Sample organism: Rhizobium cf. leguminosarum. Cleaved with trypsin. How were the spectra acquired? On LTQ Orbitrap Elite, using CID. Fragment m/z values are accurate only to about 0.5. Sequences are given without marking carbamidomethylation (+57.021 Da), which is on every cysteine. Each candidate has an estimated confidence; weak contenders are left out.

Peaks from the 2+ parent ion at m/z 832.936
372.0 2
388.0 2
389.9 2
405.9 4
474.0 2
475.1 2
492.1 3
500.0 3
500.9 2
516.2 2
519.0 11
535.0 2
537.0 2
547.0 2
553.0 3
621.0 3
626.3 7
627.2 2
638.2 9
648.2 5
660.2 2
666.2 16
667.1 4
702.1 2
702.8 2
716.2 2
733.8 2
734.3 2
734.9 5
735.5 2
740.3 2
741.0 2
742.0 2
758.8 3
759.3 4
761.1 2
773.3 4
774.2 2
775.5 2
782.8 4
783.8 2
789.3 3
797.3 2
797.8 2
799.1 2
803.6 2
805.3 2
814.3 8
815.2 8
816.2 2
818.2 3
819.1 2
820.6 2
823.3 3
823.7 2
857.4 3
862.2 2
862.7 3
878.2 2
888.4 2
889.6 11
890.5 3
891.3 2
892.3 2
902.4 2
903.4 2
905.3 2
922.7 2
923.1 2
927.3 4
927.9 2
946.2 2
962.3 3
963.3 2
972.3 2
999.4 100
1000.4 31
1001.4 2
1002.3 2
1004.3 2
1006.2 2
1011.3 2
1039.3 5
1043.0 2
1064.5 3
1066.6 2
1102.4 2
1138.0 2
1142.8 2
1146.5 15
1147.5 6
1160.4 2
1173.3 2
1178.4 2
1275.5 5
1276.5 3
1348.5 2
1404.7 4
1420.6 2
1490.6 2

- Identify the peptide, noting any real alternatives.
  1. FIEEFPEFPVLAAR (secure)

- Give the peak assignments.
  [(372.0, "b3-H2O"), (519.0, "b4"), (626.3, "y6"), (627.2, "y6 isotope"), (638.2, "a5 or y11 2+"), (648.2, "b5-H2O"), (666.2, "b5"), (667.1, "b5 isotope"), (759.3, "y13 2+"), (773.3, "y7"), (774.2, "y7 isotope"), (902.4, "y8"), (999.4, "y9"), (1000.4, "y9 isotope"), (1039.3, "b8"), (1146.5, "y10"), (1147.5, "y10 isotope"), (1275.5, "y11"), (1276.5, "y11 isotope"), (1404.7, "y12"), (1490.6, "b13")]

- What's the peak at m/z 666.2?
  It is b5 at m/z 666.2: the first 5 residues (FIEEF), charge 1+.

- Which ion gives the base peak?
  m/z 999.4 is assigned as y9, that is, the last 9 residues (PEFPVLAAR), charge 1+.

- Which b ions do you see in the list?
  b4, b5, b8 and b13.

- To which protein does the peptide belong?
  TetR/AcrR family transcriptional regulator (EHI47_04995, A0A444IA66, Rhizobium leguminosarum), residues 116 to 129; the same sequence is also encoded elsewhere (other genes: 5).